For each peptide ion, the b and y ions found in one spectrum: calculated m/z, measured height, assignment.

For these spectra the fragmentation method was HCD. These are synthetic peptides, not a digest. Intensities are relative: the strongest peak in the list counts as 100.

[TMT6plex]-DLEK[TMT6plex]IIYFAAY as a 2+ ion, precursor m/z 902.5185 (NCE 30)
[182.0812,5] "y1"
[253.1183,5] "y2"
[345.1971,8] "b1"
[458.2812,3] "b2"
[471.2238,2] "y4"
[529.3365,31] "b5++"
[585.8785,58] "b6++"
[587.3238,7] "b3"
[634.2871,2] "y5"
[667.4102,67] "b7++"
[740.9444,77] "b8++"
[776.4630,100] "b9++"
[811.9816,65] "b10++"
[944.5817,2] "b4"
[1057.6658,6] "b5"
[1170.7499,6] "b6"
[1333.8131,3] "b7"

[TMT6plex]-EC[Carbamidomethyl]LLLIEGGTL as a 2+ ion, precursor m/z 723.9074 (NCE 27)
[233.1496,18] "y2"
[476.2351,9] "y5"
[632.3275,8] "b3"
[745.4116,46] "b4"
[858.4957,100] "b5"
[971.5797,71] "b6"
[1100.6223,37] "b7"
[1157.6438,13] "b8"
[1214.6653,14] "b9"

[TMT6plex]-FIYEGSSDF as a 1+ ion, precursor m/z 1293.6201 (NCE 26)
[377.2386,46] "b1"
[490.3227,68] "b2"
[641.2413,3] "y6"
[653.3860,54] "b3"
[782.4286,100] "b4"
[804.3046,6] "y7"
[839.4501,33] "b5"
[917.3887,3] "y8"
[926.4821,37] "b6"

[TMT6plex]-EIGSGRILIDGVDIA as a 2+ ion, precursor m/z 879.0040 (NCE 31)
[203.1390,1] "y2"
[359.2128,10] "b1"
[472.2969,4] "b2"
[528.3242,3] "b8++"
[529.3184,1] "b3"
[584.8662,5] "b9++"
[616.3503,1] "b4"
[642.3797,100] "b10++"
[670.8904,5] "b11++"
[720.4246,8] "b12++"
[777.9381,96] "b13++"
[834.4801,18] "b14++"
[1283.7521,1] "b10"
[1285.7111,2] "y13"
[1398.7952,3] "y14"

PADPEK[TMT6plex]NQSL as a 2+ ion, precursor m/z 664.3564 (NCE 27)
[169.0972,20] "b2"
[284.1241,80] "b3"
[347.1925,6] "y3"
[434.2423,5] "b6++"
[461.2354,8] "y4"
[491.2638,9] "b7++"
[510.2195,9] "b5"
[522.7980,100] "y7++"
[555.2931,64] "b8++"
[580.3115,44] "y8++"
[598.8091,54] "b9++"
[615.8300,11] "y9++"
[818.4933,15] "y5"
[867.4774,16] "b6"
[981.5203,8] "b7"
[1044.5887,62] "y7"
[1159.6156,21] "y8"
[1230.6527,7] "y9"

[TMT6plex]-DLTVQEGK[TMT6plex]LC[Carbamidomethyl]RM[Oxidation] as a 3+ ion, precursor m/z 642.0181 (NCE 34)
[166.0532,10] "y1"
[345.1971,100] "b1"
[458.2812,41] "b2"
[482.1850,3] "y3"
[505.2779,17] "y6++"
[559.3289,93] "b3"
[658.3973,55] "b4"
[665.3926,59] "b8++"
[683.3627,3] "y9++"
[721.9346,31] "b9++"
[786.4559,31] "b5"
[790.4285,10] "y11++"
[801.9499,21] "b10++"
[915.4985,21] "b6"
[972.5200,3] "b7"

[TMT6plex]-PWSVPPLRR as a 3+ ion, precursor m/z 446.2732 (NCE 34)
[166.1137,1] "y2++"
[175.1190,32] "y1"
[271.1821,13] "y4++"
[319.7085,100] "y5++"
[327.2230,2] "b1"
[331.2201,1] "y2"
[369.2427,4] "y6++"
[412.7587,2] "y7++"
[444.3041,5] "y3"
[505.7983,2] "y8++"
[513.3023,12] "b2"
[541.3569,32] "y4"
[581.8503,6] "b8++"
[600.3343,73] "b3"
[638.4097,35] "y5"
[699.4027,26] "b4"
[824.5101,1] "y7"

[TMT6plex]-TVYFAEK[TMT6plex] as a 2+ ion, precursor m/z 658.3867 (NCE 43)
[331.2179,100] "b1"
[376.2757,51] "y1"
[430.2863,55] "b2"
[505.3183,20] "y2"
[576.3555,24] "y3"
[593.3496,36] "b3"
[723.4238,18] "y4"
[740.4180,17] "b4"
[811.4551,9] "b5"
[886.4872,14] "y5"
[940.4977,5] "b6"
[985.5556,5] "y6"

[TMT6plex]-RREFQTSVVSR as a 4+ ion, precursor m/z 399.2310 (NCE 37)
[175.1190,55] "y1"
[181.4623,3] "b2+++"
[224.4765,13] "b3+++"
[262.1510,54] "y2"
[271.6898,16] "b2++"
[273.4993,4] "b4+++"
[316.1855,15] "b5+++"
[336.2112,9] "b3++"
[349.8681,3] "b6+++"
[361.2194,100] "y3"
[378.8788,3] "b7+++"
[386.2713,2] "b1"
[409.7454,36] "b4++"
[460.2878,49] "y4"
[473.7747,19] "b5++"
[524.2985,8] "b6++"
[547.3198,23] "y5"
[567.8145,8] "b7++"
[648.3675,5] "y6"

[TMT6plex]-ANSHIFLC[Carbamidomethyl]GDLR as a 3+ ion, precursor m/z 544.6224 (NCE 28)
[175.1190,4] "y1"
[288.2030,66] "y2"
[310.6447,1] "y5++"
[320.1742,100] "b4++"
[367.1867,1] "y6++"
[376.7163,54] "b5++"
[415.2502,3] "b2"
[440.7209,1] "y7++"
[450.2505,35] "b6++"
[460.2514,7] "y4"
[497.2629,2] "y8++"
[502.2823,15] "b3"
[506.7925,14] "b7++"
[586.8078,5] "b8++"
[615.3185,1] "b9++"
[620.2820,23] "y5"
[639.3412,36] "b4"
[672.8320,31] "b10++"
[733.3661,23] "y6"
[752.4252,6] "b5"
[880.4346,47] "y7"
[899.4937,2] "b6"
[993.5186,8] "y8"

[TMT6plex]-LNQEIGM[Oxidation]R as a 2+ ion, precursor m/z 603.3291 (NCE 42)
[175.1190,100] "y1"
[343.2543,54] "b1"
[379.1758,1] "y3"
[457.2972,42] "b2"
[492.2599,3] "y4"
[585.3558,47] "b3"
[714.3984,88] "b4"
[827.4824,18] "b5"
[884.5039,21] "b6"